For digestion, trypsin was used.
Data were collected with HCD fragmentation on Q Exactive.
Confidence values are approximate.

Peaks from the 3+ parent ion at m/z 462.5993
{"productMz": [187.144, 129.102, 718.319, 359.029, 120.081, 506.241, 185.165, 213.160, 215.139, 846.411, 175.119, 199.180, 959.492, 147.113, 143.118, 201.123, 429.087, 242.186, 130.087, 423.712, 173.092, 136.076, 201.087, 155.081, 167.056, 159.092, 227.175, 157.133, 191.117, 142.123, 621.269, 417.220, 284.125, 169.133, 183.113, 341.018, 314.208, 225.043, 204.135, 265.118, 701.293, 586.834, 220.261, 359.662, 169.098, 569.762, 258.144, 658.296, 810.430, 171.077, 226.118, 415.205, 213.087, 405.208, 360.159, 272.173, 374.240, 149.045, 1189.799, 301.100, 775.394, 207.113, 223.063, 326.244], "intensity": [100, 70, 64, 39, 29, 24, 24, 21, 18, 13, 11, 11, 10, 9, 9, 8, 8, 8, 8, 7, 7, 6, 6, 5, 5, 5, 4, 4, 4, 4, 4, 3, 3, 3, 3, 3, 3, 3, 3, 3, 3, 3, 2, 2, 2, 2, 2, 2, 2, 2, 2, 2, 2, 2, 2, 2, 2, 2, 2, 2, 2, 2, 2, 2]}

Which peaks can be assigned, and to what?
| m/z | ion |
|---|---|
| 175.119 | y(1)+ |
| 506.241 | y(4)+ |
| 621.269 | y(5)+ |
| 718.319 | y(6)+ |
| 359.662 | y(6)++ |
| 846.411 | y(7)+ |
| 423.712 | y(7)++ |
| 959.492 | y(8)+ |
| 215.139 | b(2)+ |
| 314.208 | b(3)+ |
| 701.293 | y(6)-NH3+ |
| 187.144 | a(2)+ |
| 185.165 | LV-CO internal |
| 199.180 | LI-CO internal |
| 213.087 | PD internal |
| 213.160 | LV internal |
| 227.175 | LI internal |
| 242.186 | IK internal |
| 284.125 | PDA internal |
| 326.244 | LVL internal |

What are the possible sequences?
{"TLVLIKPDAMER": "99%"}

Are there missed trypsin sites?
Missed cleavages: none.